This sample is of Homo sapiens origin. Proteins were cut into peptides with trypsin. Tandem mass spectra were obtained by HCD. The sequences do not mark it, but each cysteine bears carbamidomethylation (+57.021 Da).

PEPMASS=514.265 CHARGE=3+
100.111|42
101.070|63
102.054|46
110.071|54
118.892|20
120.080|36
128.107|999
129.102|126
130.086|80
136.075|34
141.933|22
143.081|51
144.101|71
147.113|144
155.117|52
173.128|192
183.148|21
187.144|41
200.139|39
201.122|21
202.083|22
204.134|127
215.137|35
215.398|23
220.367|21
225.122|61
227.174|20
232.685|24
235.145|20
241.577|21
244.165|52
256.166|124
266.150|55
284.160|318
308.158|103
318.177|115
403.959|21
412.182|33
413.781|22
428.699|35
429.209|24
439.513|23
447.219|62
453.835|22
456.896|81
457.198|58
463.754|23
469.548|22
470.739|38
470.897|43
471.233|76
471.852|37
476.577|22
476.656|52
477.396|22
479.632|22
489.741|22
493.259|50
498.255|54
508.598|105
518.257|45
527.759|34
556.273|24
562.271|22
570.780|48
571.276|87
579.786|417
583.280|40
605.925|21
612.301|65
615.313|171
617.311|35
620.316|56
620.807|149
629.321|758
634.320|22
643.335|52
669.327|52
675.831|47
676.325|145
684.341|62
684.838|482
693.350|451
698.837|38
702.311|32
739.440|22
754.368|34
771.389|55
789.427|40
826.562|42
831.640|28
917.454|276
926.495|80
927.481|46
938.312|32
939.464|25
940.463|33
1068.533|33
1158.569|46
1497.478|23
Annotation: 147.113 y1 +K, 204.134 y2 +G, 318.177 y3 +N, 447.219 y4 +E, 518.257 y5 +A, 615.313 y6 +P, 308.158 y6²⁺, 498.255 y9²⁺ +SRH, 1158.569 y10 +Y, 579.786 y10²⁺, 629.321 y11²⁺ +V, 693.350 y12²⁺ +Q, 284.160 b2 +(+42.01)-IQ, 789.427 b6, 926.495 b7 +H, 669.327 b11²⁺, 129.102 y1-H2O, 130.086 y1-NH3, 429.209 y4-H2O, 489.741 y9-NH3²⁺, 570.780 y10-H2O²⁺, 571.276 y10-NH3²⁺, 620.316 y11-H2O²⁺, 620.807 y11-NH3²⁺, 684.341 y12-H2O²⁺, 684.838 y12-NH3²⁺, 266.150 b2-H2O, 128.107 a1, 256.166 a2, 508.598 precursor-NH3³⁺, 412.182 internal PAEN, 101.070 imm Q, 102.054 imm E, 110.071 imm H, 136.075 imm Y
Assignment: (+42.01)-IQVYSRHPAENGK
Chance of being right: 99%
Alternative assignments: n/a
Mods: acetylation on the N-terminus
Molecular formula: C67H105N21O21
Share of listed intensity explained: 67%
Cleavages seen: 11 of 12
Protein: Beta-2-microglobulin (B2M, P61769)
Taxon: Homo sapiens